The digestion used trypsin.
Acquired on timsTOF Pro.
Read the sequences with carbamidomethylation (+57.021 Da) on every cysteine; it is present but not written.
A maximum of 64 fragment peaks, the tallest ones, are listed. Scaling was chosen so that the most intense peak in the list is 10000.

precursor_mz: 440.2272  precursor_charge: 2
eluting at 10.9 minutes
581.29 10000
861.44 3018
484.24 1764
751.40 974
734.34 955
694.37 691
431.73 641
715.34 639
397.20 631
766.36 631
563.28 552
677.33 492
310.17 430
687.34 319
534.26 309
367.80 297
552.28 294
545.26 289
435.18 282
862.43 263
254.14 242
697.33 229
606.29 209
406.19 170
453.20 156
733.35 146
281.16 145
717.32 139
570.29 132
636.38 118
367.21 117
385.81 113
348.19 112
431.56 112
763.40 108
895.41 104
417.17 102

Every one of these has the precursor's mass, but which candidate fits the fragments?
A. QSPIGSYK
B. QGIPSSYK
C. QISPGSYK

B fits best. The b and y ion matches total 5 for A, 7 for B and 5 for C.

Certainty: 99%
Identified fragments:
y2: 310.17
y3: 397.20
y4: 484.24
y5: 581.29
y6: 694.37
y7: 751.40
b7: 733.35
y5-H2O: 563.28
b3-H2O: 281.16
b6-H2O: 552.28
b7-H2O: 715.34
int(PSSY): 435.18